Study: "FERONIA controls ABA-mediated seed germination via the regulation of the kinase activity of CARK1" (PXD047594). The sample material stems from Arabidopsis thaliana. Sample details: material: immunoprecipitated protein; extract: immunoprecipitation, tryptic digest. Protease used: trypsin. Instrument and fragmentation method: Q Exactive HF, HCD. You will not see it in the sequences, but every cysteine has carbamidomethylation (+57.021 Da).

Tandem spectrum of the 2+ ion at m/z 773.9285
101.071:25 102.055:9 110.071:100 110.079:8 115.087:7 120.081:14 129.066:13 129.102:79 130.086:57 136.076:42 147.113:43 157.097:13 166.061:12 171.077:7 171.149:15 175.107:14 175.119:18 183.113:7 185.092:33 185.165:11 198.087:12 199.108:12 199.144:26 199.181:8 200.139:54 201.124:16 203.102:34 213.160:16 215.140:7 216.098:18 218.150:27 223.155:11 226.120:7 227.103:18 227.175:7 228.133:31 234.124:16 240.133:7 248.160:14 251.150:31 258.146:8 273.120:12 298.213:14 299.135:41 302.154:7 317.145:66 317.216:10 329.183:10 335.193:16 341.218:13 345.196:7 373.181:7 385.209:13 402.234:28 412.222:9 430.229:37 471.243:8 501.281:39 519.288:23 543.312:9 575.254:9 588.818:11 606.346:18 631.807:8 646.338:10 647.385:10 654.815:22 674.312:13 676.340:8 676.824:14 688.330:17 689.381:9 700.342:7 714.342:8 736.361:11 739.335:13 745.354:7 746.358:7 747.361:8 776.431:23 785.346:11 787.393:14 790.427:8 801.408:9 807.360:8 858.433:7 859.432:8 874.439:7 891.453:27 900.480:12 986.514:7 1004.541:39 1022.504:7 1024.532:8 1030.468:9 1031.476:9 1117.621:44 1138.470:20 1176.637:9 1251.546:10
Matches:
1. TTNILLDEKW[Oxidation]VAK | strong, 90%
Chemical formula: C70H115N17O22; Precursor mass error: +1.4 ppm; Intensity explained: 45%; Cleavages seen: 11 of 12; Residues the ladder does not order: none
Peak assignments:
* 147.113 = y1 +K
* 218.150 = y2 +A
* 317.216 = y3 +V
* 519.288 = y4 +W[Oxidation]
* 647.385 = y5 +K
* 776.431 = y6 +E
* 891.453 = y7 +D
* 1004.541 = y8 +L
* 1117.621 = y9 +L
* 203.102 = b2 +TT
* 317.145 = b3 +N
* 430.229 = b4 +I
* 543.312 = b5 +L
* 129.102 = y1-H2O
* 130.086 = y1-NH3
* 200.139 = y2-H2O
* 201.124 = y2-NH3
* 501.281 = y4-H2O
* 874.439 = y7-NH3
* 185.092 = b2-H2O
* 299.135 = b3-H2O
* 412.222 = b4-H2O
* 175.107 = a2
* 402.234 = a4
* 329.183 = int. TNI
* 341.218 = int. NIL
* 471.243 = int. LLDE
* 102.055 = imm. E